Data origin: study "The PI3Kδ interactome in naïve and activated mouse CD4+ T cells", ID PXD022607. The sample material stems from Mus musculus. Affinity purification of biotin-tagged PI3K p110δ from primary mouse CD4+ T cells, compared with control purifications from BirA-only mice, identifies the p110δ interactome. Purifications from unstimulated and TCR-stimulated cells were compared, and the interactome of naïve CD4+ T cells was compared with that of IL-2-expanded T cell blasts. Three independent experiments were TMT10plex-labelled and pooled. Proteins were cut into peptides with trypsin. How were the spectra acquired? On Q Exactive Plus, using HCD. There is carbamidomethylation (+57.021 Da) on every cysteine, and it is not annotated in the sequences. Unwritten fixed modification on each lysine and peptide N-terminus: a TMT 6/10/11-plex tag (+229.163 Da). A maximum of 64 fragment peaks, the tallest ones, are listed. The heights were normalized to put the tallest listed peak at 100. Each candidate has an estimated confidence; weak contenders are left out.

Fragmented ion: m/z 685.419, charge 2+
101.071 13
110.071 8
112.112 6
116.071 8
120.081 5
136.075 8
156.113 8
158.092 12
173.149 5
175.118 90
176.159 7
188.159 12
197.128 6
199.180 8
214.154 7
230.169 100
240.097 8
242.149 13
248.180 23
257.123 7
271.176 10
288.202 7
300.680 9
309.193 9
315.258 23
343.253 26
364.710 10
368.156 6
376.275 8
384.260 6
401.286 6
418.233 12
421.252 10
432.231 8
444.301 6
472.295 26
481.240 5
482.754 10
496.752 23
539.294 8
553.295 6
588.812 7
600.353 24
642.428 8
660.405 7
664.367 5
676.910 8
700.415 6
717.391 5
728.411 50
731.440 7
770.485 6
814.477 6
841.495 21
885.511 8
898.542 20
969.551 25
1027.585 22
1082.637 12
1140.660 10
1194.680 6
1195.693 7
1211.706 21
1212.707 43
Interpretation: LEQQIQLIR (0.99)
Modifications: only the fixed ones
Calculated mass: 1368.8292 Da
Matched intensity: 60%
Backbone bonds with an ion: 8 of 8
Source protein: Rac GTPase-activating protein 1 (Racgap1, Q9WVM1)
Residues: 97-105
Stretches of unproven order: none
Fragment matches:
imm Q 101.071
y1-NH3 158.092
y1 175.118
internal-QI-CO 214.154
tag ion 230.169
internal-QI 242.149
internal-QQ 257.123
y2-NH3 271.176
y2 288.202
a1 315.258
b1 343.253
y3-NH3 384.260
y3 401.286
a2 444.301
b2 472.295
b3 600.353
y5 642.428
precursor-NH3++ 676.910
a4 700.415
b4 728.411
y6 770.485
b5 841.495
y7 898.542
b6 969.551
y8 1027.585
b7 1082.637